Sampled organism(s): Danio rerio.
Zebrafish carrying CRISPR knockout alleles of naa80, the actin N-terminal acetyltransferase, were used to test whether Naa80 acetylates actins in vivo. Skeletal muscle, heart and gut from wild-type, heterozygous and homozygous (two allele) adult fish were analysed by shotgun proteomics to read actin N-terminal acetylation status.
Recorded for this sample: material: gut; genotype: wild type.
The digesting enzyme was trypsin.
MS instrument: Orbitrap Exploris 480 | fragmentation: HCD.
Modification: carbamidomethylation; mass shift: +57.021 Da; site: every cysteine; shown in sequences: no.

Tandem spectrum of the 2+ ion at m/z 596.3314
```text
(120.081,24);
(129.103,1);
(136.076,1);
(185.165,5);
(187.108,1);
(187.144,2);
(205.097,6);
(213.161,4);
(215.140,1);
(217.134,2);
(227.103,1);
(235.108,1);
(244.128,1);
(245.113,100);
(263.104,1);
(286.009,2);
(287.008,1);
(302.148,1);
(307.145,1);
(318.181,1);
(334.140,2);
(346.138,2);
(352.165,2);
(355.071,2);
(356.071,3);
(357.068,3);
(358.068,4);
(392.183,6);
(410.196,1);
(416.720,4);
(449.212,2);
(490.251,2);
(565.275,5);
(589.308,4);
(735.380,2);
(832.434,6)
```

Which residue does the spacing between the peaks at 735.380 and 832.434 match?
The spacing of 97.054 matches proline (P), whose residue mass is 97.053.

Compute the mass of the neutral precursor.
The m/z less the proton mass (1.00728), all multiplied by 2, is 1190.648 Da.

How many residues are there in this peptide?
The peptide has 11 residues.

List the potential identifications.
1. VIFPGLPSHPQ | confident, 99%

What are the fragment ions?
imm F (120.081) | y8 (832.434) | y5 (565.275) | a2 (185.165) | b2 (213.161) | y8++ (416.720) | int. PGLPSH (589.308) | y7 (735.380) | y9++ (490.251) | y2 (244.128) | y2-NH3 (227.103)

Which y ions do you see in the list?
y2, y5, y7, y8 and y9.